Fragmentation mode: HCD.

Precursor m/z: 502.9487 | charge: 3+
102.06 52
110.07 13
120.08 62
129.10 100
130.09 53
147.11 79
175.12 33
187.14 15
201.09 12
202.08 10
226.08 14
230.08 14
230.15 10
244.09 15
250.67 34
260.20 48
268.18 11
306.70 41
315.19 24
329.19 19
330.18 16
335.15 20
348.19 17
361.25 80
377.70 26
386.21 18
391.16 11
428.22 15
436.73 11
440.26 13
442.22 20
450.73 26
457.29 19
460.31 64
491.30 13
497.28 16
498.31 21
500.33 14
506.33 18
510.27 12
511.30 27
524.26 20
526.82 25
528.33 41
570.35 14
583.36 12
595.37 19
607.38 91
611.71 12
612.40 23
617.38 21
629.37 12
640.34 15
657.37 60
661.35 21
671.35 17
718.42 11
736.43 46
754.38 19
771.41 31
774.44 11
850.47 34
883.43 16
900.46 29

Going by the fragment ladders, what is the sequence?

The precursor sits at m/z 502.9487 with charge 3+, so the neutral mass is 1505.824 Da.

y series, read from the C-terminus, beginning at water plus a proton (19.018):
y1 147.11: +128.09 = K
y2 260.20: +113.09 = L/I
y3 361.25: +101.05 = T
y4 460.31: +99.06 = V
y5 607.38: +147.07 = F
y6 736.43: +129.05 = E
y7 850.47: +114.04 = N
Taking the last y ion from MH+ leaves 656.36 = an unread stretch

The b series goes from the N-terminus, and its starting value is a proton (1.007):
b? 457.29: +456.28 = an unread stretch
b? 528.33: +71.04 = A
b? 657.37: +129.04 = E
b? 771.41: +114.04 = N
b? 900.46: +129.05 = E

From these steps alone: (456.28 Da)AENEFVTLK. I and L are not distinguished.

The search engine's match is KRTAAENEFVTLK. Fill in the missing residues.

- KRTA: calculated 456.281, observed 456.28
Total: 1505.820 Da calculated, 1505.824 Da from the precursor.

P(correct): 99%
Ions assigned: y1 147.11, y2 260.20, y3 361.25, y4 460.31, y5 607.38, y6 736.43, y7 850.47, b4 457.29, b5 528.33, b6 657.37, b6 2+ 329.19, b7 771.41, b7 2+ 386.21, b8 900.46, b8 2+ 450.73, b9 2+ 524.26, y1-H2O 129.10, y1-NH3 130.09, y6-H2O 718.42, b2-NH3 268.18, b4-NH3 440.26, b5-NH3 511.30, b6-NH3 640.34, b7-NH3 754.38, b7-NH3 2+ 377.70, b8-NH3 883.43, b8-NH3 2+ 442.22, a5 500.33, a6 629.37, parent-NH3 3+ 497.28, internal-AE 201.09, internal-EN-H2O 226.08, internal-EN 244.09, internal-FVT-H2O 330.18, internal-FVT 348.19, internal-NEF 391.16, imm. E 102.06, imm. F 120.08